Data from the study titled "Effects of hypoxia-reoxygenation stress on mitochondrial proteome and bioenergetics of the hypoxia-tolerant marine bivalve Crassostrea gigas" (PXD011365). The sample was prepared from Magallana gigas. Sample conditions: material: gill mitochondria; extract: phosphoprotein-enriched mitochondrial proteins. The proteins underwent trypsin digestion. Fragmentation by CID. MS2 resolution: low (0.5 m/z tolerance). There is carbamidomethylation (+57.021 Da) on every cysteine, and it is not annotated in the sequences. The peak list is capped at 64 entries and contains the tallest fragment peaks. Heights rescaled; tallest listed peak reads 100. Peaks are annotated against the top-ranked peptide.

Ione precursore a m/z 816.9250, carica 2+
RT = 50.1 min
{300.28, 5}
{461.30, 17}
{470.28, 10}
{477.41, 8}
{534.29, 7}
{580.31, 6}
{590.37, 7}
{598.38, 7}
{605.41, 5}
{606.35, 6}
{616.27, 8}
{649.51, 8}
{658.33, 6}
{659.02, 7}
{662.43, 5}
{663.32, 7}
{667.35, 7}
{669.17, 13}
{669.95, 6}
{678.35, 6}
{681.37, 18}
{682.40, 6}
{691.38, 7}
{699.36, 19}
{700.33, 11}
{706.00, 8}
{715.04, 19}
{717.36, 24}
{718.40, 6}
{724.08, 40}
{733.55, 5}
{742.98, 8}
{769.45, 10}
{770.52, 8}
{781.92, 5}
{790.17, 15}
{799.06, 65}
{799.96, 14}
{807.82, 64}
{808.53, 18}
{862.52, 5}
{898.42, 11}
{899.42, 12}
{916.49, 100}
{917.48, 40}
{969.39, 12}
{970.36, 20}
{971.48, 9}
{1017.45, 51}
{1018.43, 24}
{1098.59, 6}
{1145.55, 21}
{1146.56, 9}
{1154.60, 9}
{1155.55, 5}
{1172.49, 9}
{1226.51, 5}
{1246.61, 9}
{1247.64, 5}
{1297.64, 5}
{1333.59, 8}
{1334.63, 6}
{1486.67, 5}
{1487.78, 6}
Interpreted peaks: 461.30 -> y4, 590.37 -> y5 +E, 691.38 -> y6 +T, 916.49 -> y8 +PQ, 1017.45 -> y9 +T, 1145.55 -> y10 +Q, 1246.61 -> y11 +T, 1333.59 -> y12 +S, 667.35 -> y12^2, 724.08 -> y13^2 +L, 300.28 -> b3 +SVL, 616.27 -> b6 +STQ, 717.36 -> b7 +T, 1172.49 -> b11, 1486.67 -> b14 +SNL, 898.42 -> y8-H2O, 899.42 -> y8-NH3, 658.33 -> y12-H2O^2, 715.04 -> y13-H2O^2, 470.28 -> b5-H2O, 598.38 -> b6-H2O, 699.36 -> b7-H2O, 1154.60 -> b11-H2O, 807.82 -> prec-H2O^2, 718.40 -> b7 iso1, 917.48 -> y8 iso1, 1018.43 -> y9 iso1, 1146.56 -> y10 iso1, 1247.64 -> y11 iso1, 1334.63 -> y12 iso1, 1487.78 -> b14 iso1
Rank 1: SVLSTQTPQTESNLK
Match probability: 0.99
Other candidates: none in contention
Monoisotopic mass: 1631.8366 Da | Error: -0.7 ppm | Cleavages seen: 10 of 14 | Protein match: Fibropellin-1 (A0A8W8JHD7) | Residues: 1461-1475 | Residues whose order the peaks leave open: S1-V2, P8-Q9, S12-L14